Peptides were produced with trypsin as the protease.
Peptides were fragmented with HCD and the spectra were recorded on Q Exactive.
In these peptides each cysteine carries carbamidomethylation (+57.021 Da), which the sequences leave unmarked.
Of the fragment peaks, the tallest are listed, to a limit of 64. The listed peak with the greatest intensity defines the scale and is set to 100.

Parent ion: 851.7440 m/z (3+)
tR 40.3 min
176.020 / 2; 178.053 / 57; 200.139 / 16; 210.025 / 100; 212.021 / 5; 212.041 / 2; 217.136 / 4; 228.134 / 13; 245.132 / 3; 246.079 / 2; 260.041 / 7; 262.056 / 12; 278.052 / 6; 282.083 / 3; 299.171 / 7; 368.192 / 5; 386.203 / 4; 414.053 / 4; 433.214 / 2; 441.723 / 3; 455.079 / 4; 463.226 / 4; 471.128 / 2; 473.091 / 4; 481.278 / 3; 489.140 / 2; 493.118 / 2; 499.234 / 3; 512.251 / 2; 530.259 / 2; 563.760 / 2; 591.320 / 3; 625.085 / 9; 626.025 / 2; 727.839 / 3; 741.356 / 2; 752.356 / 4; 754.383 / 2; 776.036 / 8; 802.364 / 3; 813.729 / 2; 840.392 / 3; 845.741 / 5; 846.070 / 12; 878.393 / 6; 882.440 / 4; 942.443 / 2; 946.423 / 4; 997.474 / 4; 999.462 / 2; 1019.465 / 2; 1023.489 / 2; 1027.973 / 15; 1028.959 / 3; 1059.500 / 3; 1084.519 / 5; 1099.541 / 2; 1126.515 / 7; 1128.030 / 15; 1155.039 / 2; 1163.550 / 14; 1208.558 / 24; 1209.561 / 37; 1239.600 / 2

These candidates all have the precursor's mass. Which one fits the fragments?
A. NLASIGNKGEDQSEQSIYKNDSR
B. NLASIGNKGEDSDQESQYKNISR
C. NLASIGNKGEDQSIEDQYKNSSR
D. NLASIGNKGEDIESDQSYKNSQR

C, which is NLASIGNKGEDQSIEDQYKNSSR.

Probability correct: 0.99
Labelled peaks:
- 463.226: y4
- 591.320: y5
- 754.383: y6
- 882.440: y7
- 441.723: y7 2+
- 997.474: y8
- 499.234: y8 2+
- 1126.515: y9
- 563.760: y9 2+
- 1239.600: y10
- 727.839: y12 2+
- 878.393: y15 2+
- 942.443: y16 2+
- 999.462: y17 2+
- 1027.973: y18 2+
- 1084.519: y19 2+
- 1128.030: y20 2+
- 752.356: y20 3+
- 1163.550: y21 2+
- 776.036: y21 3+
- 813.729: y22 3+
- 228.134: b2
- 299.171: b3
- 386.203: b4
- 1099.541: b11
- 433.214: y7-NH3 2+
- 1019.465: y18-NH3 2+
- 1155.039: y21-NH3 2+
- 368.192: b4-H2O
- 481.278: b5-H2O
- 200.139: a2
- 845.741: precursor-H2O 3+
- 846.070: precursor-NH3 3+